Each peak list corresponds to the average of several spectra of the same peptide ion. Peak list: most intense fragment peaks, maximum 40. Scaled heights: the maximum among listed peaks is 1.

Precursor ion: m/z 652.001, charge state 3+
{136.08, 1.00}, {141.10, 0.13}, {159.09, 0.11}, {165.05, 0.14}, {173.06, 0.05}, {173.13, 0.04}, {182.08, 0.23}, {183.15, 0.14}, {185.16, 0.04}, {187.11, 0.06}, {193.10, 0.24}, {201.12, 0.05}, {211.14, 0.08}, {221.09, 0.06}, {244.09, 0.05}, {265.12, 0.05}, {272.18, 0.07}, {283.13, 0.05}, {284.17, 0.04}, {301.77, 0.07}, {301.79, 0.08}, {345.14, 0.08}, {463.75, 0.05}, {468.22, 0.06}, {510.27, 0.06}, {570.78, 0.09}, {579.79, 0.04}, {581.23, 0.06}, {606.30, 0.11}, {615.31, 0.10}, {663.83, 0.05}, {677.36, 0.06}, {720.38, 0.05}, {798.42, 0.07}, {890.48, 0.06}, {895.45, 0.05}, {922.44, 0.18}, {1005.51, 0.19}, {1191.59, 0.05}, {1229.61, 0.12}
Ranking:
1. RLVEYHQMTAPLIGYY (99%)
Bond coverage: 8 of 15
Order not shown by the fragments: R1-H6, M8-T9, I13-G14
What each peak is: Imm-Y 136.08 | y1 182.08 | int PL-CO 183.15 | int GY-CO 193.10 | int PL 211.14 | int GY 221.09 | y2 345.14 | b7++ 463.75 | b9-H2O++ 570.78 | b9++ 579.79 | b10-H2O++ 606.30 | b10++ 615.31 | b11++ 663.83 | b12++ 720.38 | b6 798.42 | b10 1229.61

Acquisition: Sample: Escherichia coli. How were the ions fragmented? By HCD.